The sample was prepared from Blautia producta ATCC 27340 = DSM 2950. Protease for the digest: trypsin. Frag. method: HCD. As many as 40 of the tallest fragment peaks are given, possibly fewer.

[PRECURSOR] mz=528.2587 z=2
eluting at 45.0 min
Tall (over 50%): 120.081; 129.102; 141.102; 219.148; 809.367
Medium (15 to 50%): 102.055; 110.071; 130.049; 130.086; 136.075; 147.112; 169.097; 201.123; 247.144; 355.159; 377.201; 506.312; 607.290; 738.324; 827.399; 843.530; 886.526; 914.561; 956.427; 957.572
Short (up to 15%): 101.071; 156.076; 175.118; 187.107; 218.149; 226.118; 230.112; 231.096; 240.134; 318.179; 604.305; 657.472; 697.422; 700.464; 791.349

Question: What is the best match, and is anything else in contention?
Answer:
1) VFAMTETEK [very strong]

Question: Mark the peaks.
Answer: y7 809.367; F immonium 120.081; a2 219.148; y1-H2O 129.102; y6 738.324; E immonium 102.055; y5 607.290; y1 147.112; b2 247.144; y8 956.427; y1-NH3 130.086; y3 377.201; int. TE 231.096; b3 318.179; y7-H2O 791.349

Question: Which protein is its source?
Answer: Ubiquinone biosynthesis protein UbiE (GXM18_22975, A0ABX6JHG3), residues 57 to 65.

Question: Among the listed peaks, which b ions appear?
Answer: b2 and b3.

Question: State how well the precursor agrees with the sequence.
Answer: The computed m/z is 528.2575; the error is therefore +2.2 ppm.

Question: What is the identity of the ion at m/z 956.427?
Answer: You are looking at y8 at m/z 956.427, which corresponds to the last 8 residues (FAMTETEK), charge 1+.